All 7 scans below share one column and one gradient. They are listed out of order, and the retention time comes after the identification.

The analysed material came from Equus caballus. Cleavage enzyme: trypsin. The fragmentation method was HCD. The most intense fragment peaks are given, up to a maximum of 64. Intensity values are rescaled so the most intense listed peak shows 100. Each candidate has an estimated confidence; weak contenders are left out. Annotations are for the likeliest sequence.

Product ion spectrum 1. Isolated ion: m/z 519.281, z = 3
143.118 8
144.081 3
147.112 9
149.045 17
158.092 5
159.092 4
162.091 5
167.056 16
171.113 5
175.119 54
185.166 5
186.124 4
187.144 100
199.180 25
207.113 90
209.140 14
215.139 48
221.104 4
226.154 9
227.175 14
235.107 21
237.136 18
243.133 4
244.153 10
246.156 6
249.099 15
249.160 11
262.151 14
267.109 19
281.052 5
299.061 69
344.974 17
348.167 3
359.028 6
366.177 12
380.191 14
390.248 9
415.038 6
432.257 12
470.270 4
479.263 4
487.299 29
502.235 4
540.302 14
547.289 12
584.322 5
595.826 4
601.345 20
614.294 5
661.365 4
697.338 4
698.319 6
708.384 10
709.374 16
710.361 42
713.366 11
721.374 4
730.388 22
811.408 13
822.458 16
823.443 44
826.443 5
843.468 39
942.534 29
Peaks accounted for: 207.113: a2, 175.119: y1, 843.468: y7, 487.299: y4, 942.534: y8, 730.388: y6, 235.107: b2, 601.345: y5, 380.191: int IEH, 262.151: y2, 540.302: y9^2+, 366.177: int EHV, 713.366: b6, 244.153: y4^2+, 390.248: y3, 826.443: b7, 614.294: b5, 158.092: y1-NH3, 584.322: y5-NH3, 479.263: int IEHV, 470.270: y4-NH3, 661.365: y11^2+, 348.167: int EHV-H2O
Proposed peptides:
  SFIEHVLENPKSR (confidence 99%)
Retention time: 58.5 min

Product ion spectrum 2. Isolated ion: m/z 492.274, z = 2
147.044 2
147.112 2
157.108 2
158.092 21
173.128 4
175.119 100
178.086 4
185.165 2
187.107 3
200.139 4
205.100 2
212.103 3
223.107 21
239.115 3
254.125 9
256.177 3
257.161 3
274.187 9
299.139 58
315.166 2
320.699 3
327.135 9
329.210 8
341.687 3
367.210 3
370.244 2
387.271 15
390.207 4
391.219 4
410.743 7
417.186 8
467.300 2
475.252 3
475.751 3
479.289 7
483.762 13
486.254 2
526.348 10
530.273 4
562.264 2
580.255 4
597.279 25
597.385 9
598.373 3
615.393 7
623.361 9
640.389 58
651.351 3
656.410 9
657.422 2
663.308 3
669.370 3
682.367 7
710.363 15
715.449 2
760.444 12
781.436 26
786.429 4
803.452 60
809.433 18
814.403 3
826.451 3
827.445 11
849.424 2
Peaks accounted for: 175.119: y1, 803.452: y6-NH3, 640.389: y5-NH3, 299.139: b4^2+, 781.436: a6, 597.279: b4, 158.092: y1-NH3, 809.433: b6, 387.271: y3, 710.363: b5, 483.762: prec-NH3^2+, 526.348: y4-NH3, 327.135: b2, 274.187: y2, 329.210: y5^2+, 410.743: y6^2+, 682.367: a5, 580.255: b4-NH3, 257.161: y2-NH3, 320.699: y5-NH3^2+, 256.177: y2-H2O, 657.422: y5, 157.108: y1-H2O, 370.244: y3-NH3
Proposed peptides:
  YYNRLVR (confidence 90%)
Retention time: 31.9 min

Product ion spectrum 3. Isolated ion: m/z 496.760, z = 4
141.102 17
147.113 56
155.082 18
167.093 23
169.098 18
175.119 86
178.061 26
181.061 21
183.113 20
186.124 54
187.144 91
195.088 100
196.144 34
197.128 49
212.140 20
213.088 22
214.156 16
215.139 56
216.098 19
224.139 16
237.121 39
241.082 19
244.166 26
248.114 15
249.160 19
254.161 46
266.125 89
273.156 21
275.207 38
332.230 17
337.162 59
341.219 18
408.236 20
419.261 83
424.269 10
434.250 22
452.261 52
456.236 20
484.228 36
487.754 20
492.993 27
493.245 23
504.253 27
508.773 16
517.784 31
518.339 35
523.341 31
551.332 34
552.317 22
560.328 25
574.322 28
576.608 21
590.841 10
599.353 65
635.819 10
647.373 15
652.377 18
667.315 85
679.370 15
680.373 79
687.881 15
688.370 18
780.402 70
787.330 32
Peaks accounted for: 195.088: b2, 266.125: b3, 419.261: y4, 680.373: int PRPTVE, 599.353: y11^2+, 337.162: b4, 147.113: y1, 452.261: int PRPT, 275.207: y2, 484.228: b5, 551.332: int PRPTV, 787.330: b8, 167.093: a2, 273.156: int SGK, 456.236: a5, 332.230: y3, 248.114: b3-H2O, 647.373: y6, 590.841: y11-NH3^2+
Proposed peptides:
  GHAAFTSDPRPTVEVSGKK (confidence 99%)
Retention time: 38.6 min

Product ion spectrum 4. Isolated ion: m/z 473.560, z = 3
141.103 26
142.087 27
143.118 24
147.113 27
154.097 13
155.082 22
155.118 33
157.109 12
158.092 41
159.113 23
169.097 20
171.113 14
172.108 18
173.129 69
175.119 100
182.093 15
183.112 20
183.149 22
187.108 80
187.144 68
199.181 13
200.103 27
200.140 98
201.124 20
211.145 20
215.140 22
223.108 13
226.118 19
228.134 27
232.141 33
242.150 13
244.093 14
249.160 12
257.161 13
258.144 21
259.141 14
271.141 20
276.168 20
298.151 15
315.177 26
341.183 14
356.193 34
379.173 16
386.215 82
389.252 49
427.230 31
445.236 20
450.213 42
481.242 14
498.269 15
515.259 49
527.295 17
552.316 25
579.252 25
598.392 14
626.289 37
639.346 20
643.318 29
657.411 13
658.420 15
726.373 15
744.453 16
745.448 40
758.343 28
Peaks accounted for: 175.119: y1, 200.140: a2, 386.215: y4-CH4SO, 515.259: y5-CH4SO, 450.213: y4, 158.092: y1-NH3, 356.193: b3, 232.141: y2, 427.230: b4, 643.318: y6-CH4SO, 758.343: y7-CH4SO, 228.134: b2, 315.177: y3-CH4SO, 579.252: y5, 271.141: int QAA, 379.173: y3, 498.269: b5, 481.242: b5-NH3, 242.150: int AAV, 157.109: y1-H2O
Proposed peptides:
  NIQAAVDQEAM(ox)GR (confidence 99%)
Retention time: 47.2 min

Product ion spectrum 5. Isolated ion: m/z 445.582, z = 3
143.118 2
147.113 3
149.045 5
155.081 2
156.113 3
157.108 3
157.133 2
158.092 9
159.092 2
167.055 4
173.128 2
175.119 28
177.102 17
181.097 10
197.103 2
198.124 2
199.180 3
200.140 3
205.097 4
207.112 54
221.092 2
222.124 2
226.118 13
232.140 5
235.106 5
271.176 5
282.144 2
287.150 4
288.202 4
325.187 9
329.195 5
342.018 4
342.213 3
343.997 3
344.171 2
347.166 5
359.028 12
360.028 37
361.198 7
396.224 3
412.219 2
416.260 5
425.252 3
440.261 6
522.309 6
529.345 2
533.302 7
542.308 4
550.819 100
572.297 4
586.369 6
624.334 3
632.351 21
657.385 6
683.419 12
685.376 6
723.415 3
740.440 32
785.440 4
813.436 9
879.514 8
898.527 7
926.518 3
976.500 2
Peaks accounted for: 550.819: y10^2+, 207.112: a2, 740.440: y7, 175.119: y1, 632.351: y11^2+, 177.102: int GF-CO, 683.419: y6, 325.187: int GPGL, 158.092: y1-NH3, 879.514: y8-NH3, 361.198: int GFR, 522.309: y9^2+, 440.261: y8-NH3^2+, 586.369: y5, 235.106: b2, 271.176: y2-NH3, 416.260: y3, 205.097: int GF, 288.202: y2, 572.297: b11-NH3^2+, 542.308: y10-NH3^2+, 723.415: y7-NH3, 396.224: int PGLQ, 157.108: y1-H2O, 342.213: y6^2+, 529.345: y4, 221.092: int YG, 155.081: int GP
Proposed peptides:
  AYGFRGPGLQLR (confidence 99%)
Retention time: 63.1 min

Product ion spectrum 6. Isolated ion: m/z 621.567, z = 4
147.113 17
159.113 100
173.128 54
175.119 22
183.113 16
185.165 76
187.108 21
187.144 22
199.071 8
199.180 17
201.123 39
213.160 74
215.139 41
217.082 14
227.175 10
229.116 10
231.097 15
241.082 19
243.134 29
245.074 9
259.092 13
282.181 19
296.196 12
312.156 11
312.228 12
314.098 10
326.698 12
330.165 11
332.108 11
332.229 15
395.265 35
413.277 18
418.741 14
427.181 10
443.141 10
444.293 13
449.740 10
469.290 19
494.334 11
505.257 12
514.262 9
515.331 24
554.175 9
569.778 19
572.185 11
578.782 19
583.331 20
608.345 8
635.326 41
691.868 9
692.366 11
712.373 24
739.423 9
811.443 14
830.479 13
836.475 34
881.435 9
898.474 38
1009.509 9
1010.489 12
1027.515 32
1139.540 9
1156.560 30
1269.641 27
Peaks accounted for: 159.113: int SV-CO, 185.165: a2, 213.160: b2, 173.128: int VT-CO, 635.326: y11^2+, 215.139: int TI, 201.123: int VT, 898.474: y8, 395.265: b4-H2O, 1027.515: y9, 1156.560: y10, 243.134: int LE, 1269.641: y11, 712.373: y6, 187.144: int TI-CO, 187.108: int SV, 583.331: y5, 241.082: int EE-H2O, 569.778: y10-H2O^2+, 469.290: y4, 578.782: y10^2+, 413.277: b4, 147.113: y1, 199.180: int IL-CO, 183.113: int VT-H2O, 332.229: y3, 231.097: int EE-CO, 811.443: y7, 217.082: int DT, 259.092: int EE, 1010.489: y9-NH3, 505.257: y9-H2O^2+, 312.228: b3, 494.334: b5-H2O, 332.108: int DDT, 330.165: int TVE, 692.366: y12^2+ iso1, 312.156: int TVE-H2O, 314.098: int DDT-H2O, 449.740: y8^2+, 227.175: int IL, 245.074: int ED, 1139.540: y10-NH3, 1009.509: y9-H2O, 514.262: y9^2+, 691.868: y12^2+, 199.071: int DT-H2O
Proposed peptides:
  VLVTVEEDDTILEESVENHGKK (confidence 99%)
Retention time: 76.8 min

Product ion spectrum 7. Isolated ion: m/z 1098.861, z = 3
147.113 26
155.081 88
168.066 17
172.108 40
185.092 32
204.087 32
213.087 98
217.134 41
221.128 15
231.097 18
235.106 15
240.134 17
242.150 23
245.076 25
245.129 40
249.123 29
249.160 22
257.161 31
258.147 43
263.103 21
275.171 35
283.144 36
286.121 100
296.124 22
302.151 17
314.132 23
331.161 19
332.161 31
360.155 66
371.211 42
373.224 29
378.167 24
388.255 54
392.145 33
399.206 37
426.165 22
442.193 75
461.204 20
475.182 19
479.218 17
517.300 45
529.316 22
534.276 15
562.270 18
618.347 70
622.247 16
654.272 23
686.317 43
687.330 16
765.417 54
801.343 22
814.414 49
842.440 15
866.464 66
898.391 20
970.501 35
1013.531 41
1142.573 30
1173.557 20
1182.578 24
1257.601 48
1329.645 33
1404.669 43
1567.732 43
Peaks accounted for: 286.121: int PGM, 442.193: int PSEQ, 618.347: y5, 360.155: int PDF, 866.464: y7, 765.417: y6, 388.255: y3, 1257.601: y10, 517.300: y4, 686.317: int PFPSEQ, 1567.732: y12, 258.147: y2-NH3, 1404.669: y11, 1013.531: y8, 399.206: int PGMI, 970.501: b9, 275.171: y2, 392.145: int FDE, 1329.645: b12, 332.161: int FPS, 257.161: y2-H2O, 1142.573: y9, 373.224: int KPF, 147.113: y1, 378.167: int EFT, 1182.578: b11, 314.132: int PSE, 654.272: int PSEQPD, 426.165: int YFD, 296.124: int PSE-H2O, 529.316: b5, 461.204: int FPSE, 562.270: int PGMIY, 302.151: int FPG, 534.276: b10^2+, 842.440: b8
Proposed peptides:
  GVKPFPSEQPDFPGMIYFDEFTFTELQK (confidence 99%)
Retention time: 106.3 min